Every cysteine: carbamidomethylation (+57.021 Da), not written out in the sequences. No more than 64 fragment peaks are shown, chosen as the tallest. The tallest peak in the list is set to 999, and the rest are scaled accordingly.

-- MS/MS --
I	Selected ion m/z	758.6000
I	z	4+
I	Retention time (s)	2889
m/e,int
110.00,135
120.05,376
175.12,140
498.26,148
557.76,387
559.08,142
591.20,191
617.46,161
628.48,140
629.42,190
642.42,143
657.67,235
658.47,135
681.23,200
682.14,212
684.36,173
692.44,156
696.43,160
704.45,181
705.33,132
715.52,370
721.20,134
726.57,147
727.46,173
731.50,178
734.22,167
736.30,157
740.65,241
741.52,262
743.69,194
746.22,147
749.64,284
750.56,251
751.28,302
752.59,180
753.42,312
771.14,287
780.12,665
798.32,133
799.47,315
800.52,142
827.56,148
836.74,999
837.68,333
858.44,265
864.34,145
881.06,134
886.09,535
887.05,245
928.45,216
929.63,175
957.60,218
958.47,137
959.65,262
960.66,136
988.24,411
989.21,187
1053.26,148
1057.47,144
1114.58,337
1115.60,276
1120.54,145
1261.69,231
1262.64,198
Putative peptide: VAREEVDEEGFVIEDGHYVSGSEHEGR
Confidence in the match: near certain
Formula: C128H191N37O49 | Explained intensity: 53% | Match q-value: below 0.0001 | Protein match: Transmembrane protein (TGME49_311230, A0A125YPQ0) | Residues whose order the peaks leave open: V1-V6, D15-G16, S20-E23, H24-G26
Peak annotations: 110.00 -> H immonium, 120.05 -> F immonium, 175.12 -> y1, 498.26 -> y4, 557.76 -> b10^2, 591.20 -> y16^3, 629.42 -> y11^2, 681.23 -> b12^2, 684.36 -> b6, 715.52 -> y13^2, 780.12 -> y14^2, 799.47 -> b7, 800.52 -> b7 iso1, 836.74 -> y15^2, 858.44 -> y8, 886.09 -> y16^2, 928.45 -> b8, 957.60 -> y9, 958.47 -> y9 iso1, 959.65 -> y17^2, 988.24 -> y18^2, 1057.47 -> b9, 1114.58 -> b10, 1115.60 -> b10 iso1, 1120.54 -> y10, 1261.69 -> b11, 1262.64 -> b11 iso1

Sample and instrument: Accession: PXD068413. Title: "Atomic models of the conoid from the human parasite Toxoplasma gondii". The material is from Toxoplasma gondii. Proteins were cut into peptides with trypsin. Which instrument? Orbitrap Eclipse. Fragment m/z values are accurate only to about 0.5.